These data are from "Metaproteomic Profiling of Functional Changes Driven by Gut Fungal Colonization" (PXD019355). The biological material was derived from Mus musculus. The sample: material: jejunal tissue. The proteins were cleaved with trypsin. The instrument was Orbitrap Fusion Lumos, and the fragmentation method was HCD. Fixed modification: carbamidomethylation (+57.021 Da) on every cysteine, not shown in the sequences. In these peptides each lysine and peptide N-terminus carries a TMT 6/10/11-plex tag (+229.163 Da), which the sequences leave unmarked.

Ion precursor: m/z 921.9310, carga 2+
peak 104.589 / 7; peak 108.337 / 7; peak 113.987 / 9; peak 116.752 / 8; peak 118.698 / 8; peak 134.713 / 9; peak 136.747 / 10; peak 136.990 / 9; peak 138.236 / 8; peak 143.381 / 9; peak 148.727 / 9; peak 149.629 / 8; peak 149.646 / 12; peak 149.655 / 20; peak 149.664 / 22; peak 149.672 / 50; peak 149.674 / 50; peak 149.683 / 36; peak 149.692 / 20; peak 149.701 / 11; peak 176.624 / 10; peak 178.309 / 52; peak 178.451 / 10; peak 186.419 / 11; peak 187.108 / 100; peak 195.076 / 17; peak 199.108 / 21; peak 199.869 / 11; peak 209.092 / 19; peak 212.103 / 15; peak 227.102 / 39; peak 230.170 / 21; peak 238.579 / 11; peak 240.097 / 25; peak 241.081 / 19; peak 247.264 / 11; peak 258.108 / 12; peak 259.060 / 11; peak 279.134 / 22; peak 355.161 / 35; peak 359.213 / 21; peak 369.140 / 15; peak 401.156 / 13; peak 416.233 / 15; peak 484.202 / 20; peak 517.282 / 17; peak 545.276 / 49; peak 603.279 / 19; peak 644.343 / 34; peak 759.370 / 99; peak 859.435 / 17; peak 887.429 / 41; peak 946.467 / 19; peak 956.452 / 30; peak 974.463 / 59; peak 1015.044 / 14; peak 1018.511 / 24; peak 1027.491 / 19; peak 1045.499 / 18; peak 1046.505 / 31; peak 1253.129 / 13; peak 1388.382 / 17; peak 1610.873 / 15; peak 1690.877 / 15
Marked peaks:
| m/z | ion |
|---|---|
| 187.108 | y(2) |
| 416.233 | b(2) |
| 545.276 | b(3) |
| 644.343 | b(4) |
| 759.370 | b(5) |
| 887.429 | b(6) |
| 974.463 | b(7) |
| 1045.499 | b(8) |
| 956.452 | b(7)-H2O |
| 1027.491 | b(8)-H2O |
| 517.282 | a(3) |
| 859.435 | a(6) |
| 946.467 | a(7) |
| 355.161 | internal PEQ |
| 484.202 | internal PEQE |
| 230.170 | cleaved tag |
Possible peptides:
* GEEVDQSAPEQEQPA 0.98
Modified residues: only the fixed ones; Calculated mass: 1841.8482 Da; Matched intensity: 41%; Observed mass: 1841.847 Da; Residues whose order the peaks leave open: G1-E2, P9-Q13, P14-A15